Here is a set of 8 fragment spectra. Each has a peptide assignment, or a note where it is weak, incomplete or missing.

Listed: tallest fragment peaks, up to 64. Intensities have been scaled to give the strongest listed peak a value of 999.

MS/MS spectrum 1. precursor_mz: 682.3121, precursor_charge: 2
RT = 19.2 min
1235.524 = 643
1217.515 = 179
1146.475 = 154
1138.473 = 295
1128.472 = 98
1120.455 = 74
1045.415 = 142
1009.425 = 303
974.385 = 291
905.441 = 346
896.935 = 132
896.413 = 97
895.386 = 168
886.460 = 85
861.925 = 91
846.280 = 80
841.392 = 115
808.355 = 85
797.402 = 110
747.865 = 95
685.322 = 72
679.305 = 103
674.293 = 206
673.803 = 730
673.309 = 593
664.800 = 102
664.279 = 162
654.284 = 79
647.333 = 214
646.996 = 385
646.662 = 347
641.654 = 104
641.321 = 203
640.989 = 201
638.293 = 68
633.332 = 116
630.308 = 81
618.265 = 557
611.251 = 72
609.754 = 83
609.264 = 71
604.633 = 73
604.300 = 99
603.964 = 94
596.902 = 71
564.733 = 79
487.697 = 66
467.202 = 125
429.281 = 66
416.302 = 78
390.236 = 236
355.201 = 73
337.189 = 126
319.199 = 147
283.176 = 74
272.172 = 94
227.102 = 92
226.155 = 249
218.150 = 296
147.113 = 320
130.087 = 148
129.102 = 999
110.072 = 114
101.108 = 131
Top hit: KPENSEC(+71.04)DATAK
Estimated probability: 0.75
Measured neutral mass: 1362.610 Da
Fragment matches: [(147.113, "y1 +K"), (218.150, "y2 +A"), (319.199, "y3 +T"), (390.236, "y4 +A"), (679.305, "y6 +C(+71.04)D"), (808.355, "y7 +E"), (895.386, "y8 +S"), (1009.425, "y9 +N"), (1138.473, "y10 +E"), (1235.524, "y11 +P"), (618.265, "y11++"), (226.155, "b2 +KP"), (355.201, "b3 +E"), (685.322, "b6 +NSE"), (974.385, "b8 +C(+71.04)D"), (487.697, "b8++"), (1045.415, "b9 +A"), (1146.475, "b10 +T"), (1217.515, "b11 +A"), (609.264, "b11++"), (129.102, "y1-H2O"), (130.087, "y1-NH3"), (1120.455, "y10-H2O"), (609.754, "y11-NH3++"), (337.189, "b3-H2O"), (1128.472, "b10-H2O"), (564.733, "b10-H2O++"), (101.108, "a1"), (673.309, "precursor-H2O++"), (673.803, "precursor-NH3++"), (227.102, "internal-PE")]

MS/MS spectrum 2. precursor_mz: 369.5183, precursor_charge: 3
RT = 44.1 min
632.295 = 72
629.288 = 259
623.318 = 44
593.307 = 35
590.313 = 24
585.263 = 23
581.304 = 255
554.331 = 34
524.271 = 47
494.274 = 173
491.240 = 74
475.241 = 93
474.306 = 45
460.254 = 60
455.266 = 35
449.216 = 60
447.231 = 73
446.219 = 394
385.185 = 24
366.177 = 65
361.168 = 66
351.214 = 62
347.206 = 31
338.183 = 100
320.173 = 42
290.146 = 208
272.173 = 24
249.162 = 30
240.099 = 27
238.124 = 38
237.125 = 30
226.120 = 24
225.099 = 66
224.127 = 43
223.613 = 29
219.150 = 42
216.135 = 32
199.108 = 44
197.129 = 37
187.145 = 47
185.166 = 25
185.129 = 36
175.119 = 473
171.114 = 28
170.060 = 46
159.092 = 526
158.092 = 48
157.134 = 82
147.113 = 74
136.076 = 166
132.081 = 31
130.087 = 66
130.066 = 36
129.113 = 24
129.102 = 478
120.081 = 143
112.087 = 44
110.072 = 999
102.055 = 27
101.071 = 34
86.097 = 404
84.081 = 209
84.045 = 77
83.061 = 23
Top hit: HSIHWPC(+71.04)R
Estimated probability: 0.35
Measured neutral mass: 1105.533 Da
Fragment matches: [(175.119, "y1 +R"), (446.219, "y3 +PC(+71.04)"), (223.613, "y3++"), (632.295, "y4 +W"), (385.185, "y5++ +H"), (225.099, "b2 +HS"), (338.183, "b3 +I"), (475.241, "b4 +H"), (238.124, "b4++"), (158.092, "y1-NH3"), (320.173, "b3-H2O"), (86.097, "Imm-L/I"), (110.072, "Imm-H"), (112.087, "Imm-R-NH3"), (129.113, "Imm-R"), (159.092, "Imm-W")]

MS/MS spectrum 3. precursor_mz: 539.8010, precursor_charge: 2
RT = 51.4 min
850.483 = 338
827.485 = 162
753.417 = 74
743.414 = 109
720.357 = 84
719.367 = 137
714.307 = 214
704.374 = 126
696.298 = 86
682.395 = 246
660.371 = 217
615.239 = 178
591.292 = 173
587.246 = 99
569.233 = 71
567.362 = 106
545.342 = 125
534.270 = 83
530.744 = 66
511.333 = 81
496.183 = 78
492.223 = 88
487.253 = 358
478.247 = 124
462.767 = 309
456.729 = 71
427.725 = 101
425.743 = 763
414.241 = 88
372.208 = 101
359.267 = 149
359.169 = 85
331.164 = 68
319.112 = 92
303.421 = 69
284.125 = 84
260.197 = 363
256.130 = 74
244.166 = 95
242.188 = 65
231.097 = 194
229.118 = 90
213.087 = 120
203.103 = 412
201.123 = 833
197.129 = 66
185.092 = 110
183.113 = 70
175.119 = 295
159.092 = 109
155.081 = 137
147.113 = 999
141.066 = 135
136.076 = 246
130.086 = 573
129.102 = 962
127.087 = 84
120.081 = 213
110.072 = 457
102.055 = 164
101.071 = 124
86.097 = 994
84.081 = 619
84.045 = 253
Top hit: DLPE(+57.02)HAVLK
Estimated probability: 0.70
Measured neutral mass: 1077.587 Da
Fragment matches: [(147.113, "y1 +K"), (260.197, "y2 +L"), (359.267, "y3 +V"), (567.362, "y5 +HA"), (850.483, "y7 +PE(+57.02)"), (425.743, "y7++"), (229.118, "b2 +DL"), (129.102, "y1-H2O"), (130.086, "y1-NH3"), (242.188, "y2-H2O"), (201.123, "a2"), (256.130, "internal-PE(+57.02)-CO"), (284.125, "internal-PE(+57.02)"), (492.223, "internal-PE(+57.02)HA"), (534.270, "internal-LPE(+57.02)H"), (591.292, "internal-PE(+57.02)HAV"), (704.374, "internal-PE(+57.02)HAVL"), (84.081, "Imm-K-NH3"), (86.097, "Imm-L/I"), (110.072, "Imm-H")]

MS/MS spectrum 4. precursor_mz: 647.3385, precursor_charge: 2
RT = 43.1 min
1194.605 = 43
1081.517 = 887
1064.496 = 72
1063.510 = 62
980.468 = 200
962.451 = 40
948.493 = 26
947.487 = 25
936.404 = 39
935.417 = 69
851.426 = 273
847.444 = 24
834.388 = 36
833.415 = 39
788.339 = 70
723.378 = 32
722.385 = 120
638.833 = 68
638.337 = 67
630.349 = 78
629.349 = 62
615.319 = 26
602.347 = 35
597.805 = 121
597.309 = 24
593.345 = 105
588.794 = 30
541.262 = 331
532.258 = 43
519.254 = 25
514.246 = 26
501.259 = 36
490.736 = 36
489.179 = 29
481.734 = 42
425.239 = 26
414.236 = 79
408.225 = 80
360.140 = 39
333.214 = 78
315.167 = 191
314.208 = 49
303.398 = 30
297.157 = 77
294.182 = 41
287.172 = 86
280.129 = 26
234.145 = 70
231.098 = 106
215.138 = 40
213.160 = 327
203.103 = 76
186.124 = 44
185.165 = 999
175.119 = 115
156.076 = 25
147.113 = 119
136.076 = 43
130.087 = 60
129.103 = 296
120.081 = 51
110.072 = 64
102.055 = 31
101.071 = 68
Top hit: VITEEEK(+57.02)NFK
Estimated probability: 0.85
Runners-up: VITEEE(+57.02)KNFK, probability 0.05
The doubt is over which residue is modified.
Bond coverage: 9 of 9; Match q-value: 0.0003; Measured neutral mass: 1292.662 Da
Fragment matches (first sequence): [(147.113, "y1 +K"), (294.182, "y2 +F"), (408.225, "y3 +N"), (593.345, "y4 +K(+57.02)"), (722.385, "y5 +E"), (851.426, "y6 +E"), (980.468, "y7 +E"), (490.736, "y7++"), (1081.517, "y8 +T"), (541.262, "y8++"), (1194.605, "y9 +I"), (597.805, "y9++"), (213.160, "b2 +VI"), (314.208, "b3 +T"), (129.103, "y1-H2O"), (130.087, "y1-NH3"), (833.415, "y6-H2O"), (962.451, "y7-H2O"), (481.734, "y7-H2O++"), (1063.510, "y8-H2O"), (1064.496, "y8-NH3"), (532.258, "y8-H2O++"), (588.794, "y9-H2O++"), (425.239, "b4-H2O"), (185.165, "a2"), (638.337, "precursor-H2O++"), (203.103, "internal-TE-CO"), (215.138, "internal-IT"), (231.098, "internal-TE"), (287.172, "internal-EK(+57.02)-CO"), (297.157, "internal-EK(+57.02)-H2O"), (315.167, "internal-EK(+57.02)"), (360.140, "internal-TEE"), (102.055, "Imm-E"), (120.081, "Imm-F"), (638.833, "precursor-H2O++ iso1")]

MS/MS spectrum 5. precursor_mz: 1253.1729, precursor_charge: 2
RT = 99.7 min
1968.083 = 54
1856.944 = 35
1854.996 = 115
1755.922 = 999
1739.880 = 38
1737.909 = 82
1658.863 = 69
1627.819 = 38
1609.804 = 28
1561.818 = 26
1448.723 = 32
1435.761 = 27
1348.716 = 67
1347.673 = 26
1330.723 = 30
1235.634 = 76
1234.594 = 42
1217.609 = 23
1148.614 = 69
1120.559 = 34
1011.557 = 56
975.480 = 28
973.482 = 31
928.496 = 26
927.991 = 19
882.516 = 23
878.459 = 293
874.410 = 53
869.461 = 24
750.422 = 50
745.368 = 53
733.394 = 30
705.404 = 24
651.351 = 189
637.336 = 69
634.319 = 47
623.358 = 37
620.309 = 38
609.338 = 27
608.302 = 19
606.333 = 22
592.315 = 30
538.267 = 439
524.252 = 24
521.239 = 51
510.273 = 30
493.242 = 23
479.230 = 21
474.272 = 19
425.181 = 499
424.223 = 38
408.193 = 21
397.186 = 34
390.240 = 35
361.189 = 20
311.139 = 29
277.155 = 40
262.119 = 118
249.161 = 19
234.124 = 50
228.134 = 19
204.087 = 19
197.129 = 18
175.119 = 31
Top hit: NFYIIVPPLTLNFVEHSISC(+71.04)K
Estimated probability: 0.70
Measured neutral mass: 2504.331 Da
Fragment matches: [(408.193, "y3 +SC(+71.04)K"), (608.302, "y5 +SI"), (745.368, "y6 +H"), (874.410, "y7 +E"), (973.482, "y8 +V"), (1120.559, "y9 +F"), (1234.594, "y10 +N"), (1347.673, "y11 +L"), (1448.723, "y12 +T"), (1561.818, "y13 +L"), (1658.863, "y14 +P"), (1755.922, "y15 +P"), (878.459, "y15++"), (1854.996, "y16 +V"), (927.991, "y16++"), (1968.083, "y17 +I"), (262.119, "b2 +NF"), (425.181, "b3 +Y"), (538.267, "b4 +I"), (651.351, "b5 +I"), (750.422, "b6 +V"), (1737.909, "y15-H2O"), (869.461, "y15-H2O++"), (521.239, "b4-NH3"), (634.319, "b5-NH3"), (733.394, "b6-NH3"), (234.124, "a2"), (397.186, "a3"), (510.273, "a4"), (623.358, "a5"), (197.129, "internal-VP"), (228.134, "internal-LN"), (249.161, "internal-YI-CO"), (277.155, "internal-YI"), (311.139, "internal-FY"), (361.189, "internal-NFV"), (390.240, "internal-YII"), (424.223, "internal-FYI"), (474.272, "internal-LNFV"), (928.496, "y16++ iso1")]

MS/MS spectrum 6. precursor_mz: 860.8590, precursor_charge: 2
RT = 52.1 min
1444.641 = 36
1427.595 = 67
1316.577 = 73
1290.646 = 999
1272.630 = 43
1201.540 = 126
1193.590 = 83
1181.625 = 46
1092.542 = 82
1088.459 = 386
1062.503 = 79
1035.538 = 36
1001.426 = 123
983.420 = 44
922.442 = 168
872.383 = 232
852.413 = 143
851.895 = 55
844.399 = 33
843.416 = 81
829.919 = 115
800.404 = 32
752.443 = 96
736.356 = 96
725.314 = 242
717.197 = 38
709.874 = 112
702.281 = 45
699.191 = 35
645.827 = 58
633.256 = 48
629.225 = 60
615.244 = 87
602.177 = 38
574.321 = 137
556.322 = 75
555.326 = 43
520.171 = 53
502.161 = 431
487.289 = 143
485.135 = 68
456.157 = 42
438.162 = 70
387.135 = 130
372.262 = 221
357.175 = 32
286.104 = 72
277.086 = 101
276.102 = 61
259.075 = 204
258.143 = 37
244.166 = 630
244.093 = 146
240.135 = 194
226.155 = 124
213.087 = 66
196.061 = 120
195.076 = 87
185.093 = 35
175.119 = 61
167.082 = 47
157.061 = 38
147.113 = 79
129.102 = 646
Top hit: EM(+15.99)QDLSEFC(+47.98)SDKPK
Estimated probability: 0.90
Bond coverage: 12 of 13; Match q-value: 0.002; Measured neutral mass: 1719.703 Da
Fragment matches: [(147.113, "y1 +K"), (244.166, "y2 +P"), (372.262, "y3 +K"), (487.289, "y4 +D"), (574.321, "y5 +S"), (725.314, "y6 +C(+47.98)"), (872.383, "y7 +F"), (1001.426, "y8 +E"), (1088.459, "y9 +S"), (1201.540, "y10 +L"), (1316.577, "y11 +D"), (1444.641, "y12 +Q"), (277.086, "b2 +EM(+15.99)"), (520.171, "b4 +QD"), (633.256, "b5 +L"), (129.102, "y1-H2O"), (226.155, "y2-H2O"), (983.420, "y8-H2O"), (1427.595, "y12-NH3"), (213.087, "b2-CH4SO"), (259.075, "b2-H2O"), (387.135, "b3-H2O"), (502.161, "b4-H2O"), (615.244, "b5-H2O"), (702.281, "b6-H2O"), (244.093, "internal-QD"), (276.102, "internal-M(+15.99)Q"), (357.175, "internal-QDL")]

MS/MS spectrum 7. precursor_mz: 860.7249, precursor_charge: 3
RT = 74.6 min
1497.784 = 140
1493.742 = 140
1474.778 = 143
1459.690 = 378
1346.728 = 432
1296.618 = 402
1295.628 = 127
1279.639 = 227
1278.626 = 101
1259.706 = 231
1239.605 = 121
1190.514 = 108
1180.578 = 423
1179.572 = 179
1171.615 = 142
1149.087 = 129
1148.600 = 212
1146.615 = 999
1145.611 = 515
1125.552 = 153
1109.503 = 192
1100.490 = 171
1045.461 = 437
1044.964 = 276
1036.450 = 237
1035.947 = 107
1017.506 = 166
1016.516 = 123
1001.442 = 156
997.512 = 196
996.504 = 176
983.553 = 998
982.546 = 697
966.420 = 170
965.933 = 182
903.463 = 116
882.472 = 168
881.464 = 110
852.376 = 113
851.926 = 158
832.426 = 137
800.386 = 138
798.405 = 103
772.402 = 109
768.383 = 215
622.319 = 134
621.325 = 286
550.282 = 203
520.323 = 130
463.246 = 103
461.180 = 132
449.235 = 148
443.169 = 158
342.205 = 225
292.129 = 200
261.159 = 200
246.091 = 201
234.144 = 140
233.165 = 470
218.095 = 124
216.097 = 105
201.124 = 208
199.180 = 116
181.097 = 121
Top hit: SLYQSAGVAPESFEYIEAHGTGTK + a calcium ion in place of two protons (+37.947 Da) (site open)
Estimated probability: 0.40
Measured neutral mass: 2579.153 Da
Fragment matches: [(463.246, "y5"), (800.386, "y8 +EAH"), (852.376, "y15++"), (965.933, "y18++ +GVA"), (1001.442, "y19++ +A"), (1044.964, "y20++ +S"), (1190.514, "y22++ +YQ"), (201.124, "b2 +SL"), (1035.947, "y20-H2O++"), (1036.450, "y20-NH3++"), (1100.490, "y21-NH3++"), (1045.461, "y20++ iso1")]

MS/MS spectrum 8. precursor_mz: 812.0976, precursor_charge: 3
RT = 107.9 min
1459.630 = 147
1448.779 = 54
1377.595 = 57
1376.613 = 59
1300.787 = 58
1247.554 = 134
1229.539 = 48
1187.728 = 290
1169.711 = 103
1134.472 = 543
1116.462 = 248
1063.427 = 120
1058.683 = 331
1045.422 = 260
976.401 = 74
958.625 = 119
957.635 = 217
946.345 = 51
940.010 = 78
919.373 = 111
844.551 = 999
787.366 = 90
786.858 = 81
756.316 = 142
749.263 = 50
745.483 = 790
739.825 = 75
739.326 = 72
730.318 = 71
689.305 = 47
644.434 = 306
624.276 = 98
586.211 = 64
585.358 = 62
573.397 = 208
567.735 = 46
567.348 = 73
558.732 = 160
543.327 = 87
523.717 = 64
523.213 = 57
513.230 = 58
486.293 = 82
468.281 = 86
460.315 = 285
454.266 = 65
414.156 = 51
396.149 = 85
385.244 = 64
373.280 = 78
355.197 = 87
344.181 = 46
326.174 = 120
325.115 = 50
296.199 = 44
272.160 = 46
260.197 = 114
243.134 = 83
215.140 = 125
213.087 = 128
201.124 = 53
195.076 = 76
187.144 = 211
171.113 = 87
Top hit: AVSDASAGD(-18.01)YGSAIETLVTAISLIK
Estimated probability: 0.35
Runners-up: AVSD(-18.01)ASAGDYGSAIETLVTAISLIK, probability 0.25; AVS(-18.01)DASAGDYGSAIETLVTAISLIK, probability 0.15; AVSDAS(-18.01)AGDYGSAIETLVTAISLIK, probability 0.15
The doubt is over which residue is modified.
Measured neutral mass: 2433.271 Da
Fragment matches (first sequence): [(260.197, "y2 +IK"), (373.280, "y3 +L"), (187.144, "y3++"), (460.315, "y4 +S"), (573.397, "y5 +I"), (644.434, "y6 +A"), (745.483, "y7 +T"), (844.551, "y8 +V"), (957.635, "y9 +L"), (1058.683, "y10 +T"), (1187.728, "y11 +E"), (171.113, "b2 +AV"), (756.316, "b9"), (919.373, "b10 +Y"), (976.401, "b11 +G"), (1063.427, "b12 +S"), (1134.472, "b13 +A"), (1247.554, "b14 +I"), (1169.711, "y11-H2O"), (585.358, "y11-H2O++"), (513.230, "b6-H2O"), (1045.422, "b12-H2O"), (1116.462, "b13-H2O"), (1229.539, "b14-H2O"), (1459.630, "b16-H2O"), (201.124, "internal-VT"), (215.140, "internal-TL"), (243.134, "internal-IE"), (272.160, "internal-SAI"), (326.174, "internal-IET-H2O"), (344.181, "internal-IET"), (385.244, "internal-LVTA")]

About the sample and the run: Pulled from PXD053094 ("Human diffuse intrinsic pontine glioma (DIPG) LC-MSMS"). The sample comes from Homo sapiens. Conditions of this sample: material: anti-Flag immunoprecipitate from whole-cell lysate; extract: Flag affinity pull-down, SDS-PAGE gel bands. For digestion, trypsin was used. Acquired on Q Exactive HF with HCD.